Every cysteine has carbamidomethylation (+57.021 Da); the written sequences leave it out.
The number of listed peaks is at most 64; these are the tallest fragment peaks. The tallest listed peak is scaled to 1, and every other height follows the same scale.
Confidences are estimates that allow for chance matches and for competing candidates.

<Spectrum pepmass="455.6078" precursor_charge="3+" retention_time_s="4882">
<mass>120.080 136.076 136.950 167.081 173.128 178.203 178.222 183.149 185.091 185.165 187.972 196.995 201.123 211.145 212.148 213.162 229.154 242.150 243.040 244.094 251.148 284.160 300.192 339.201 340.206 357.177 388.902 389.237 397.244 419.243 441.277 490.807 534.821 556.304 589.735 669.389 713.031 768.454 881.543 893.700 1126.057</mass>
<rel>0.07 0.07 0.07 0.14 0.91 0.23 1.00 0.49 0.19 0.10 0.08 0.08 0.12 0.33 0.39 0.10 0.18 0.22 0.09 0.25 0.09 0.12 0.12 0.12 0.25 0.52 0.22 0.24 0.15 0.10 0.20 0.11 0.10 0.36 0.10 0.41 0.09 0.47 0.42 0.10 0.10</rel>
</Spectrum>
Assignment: SLPSVLVIHLMR
Probability correct: 0.99
Formula: C62H109N17O15S
Precursor mass error: +0.4 ppm
Explained intensity: 42%
Bond coverage: 7 of 11
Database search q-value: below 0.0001
Source protein: Ubiquitin carboxyl-terminal hydrolase 24 (USP24, Q9UPU5)
Residues: 1876-1887
Ion assignments: 173.13: a2; 201.12: b2; 284.16: internal-PSV; 300.19: internal-SVL; 388.90: y10(3+); 389.24: y10(3+)+i; 397.24: internal-LPSV; 419.24: y3; 441.28: y7(2+); 490.81: y8(2+); 556.30: y4; 669.39: y5; 768.45: y6; 881.54: y7

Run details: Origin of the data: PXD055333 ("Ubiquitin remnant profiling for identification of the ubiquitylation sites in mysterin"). This sample is of Homo sapiens origin. Sample details: strain: HEK293T; material: cells; genotype: mysterin RING finger mutant (H4014N) overexpression; extract: K-ε-GG ubiquitin remnant peptide enrichment. Proteolysis was carried out with trypsin. MS instrument: Orbitrap Fusion Lumos | fragmentation: HCD.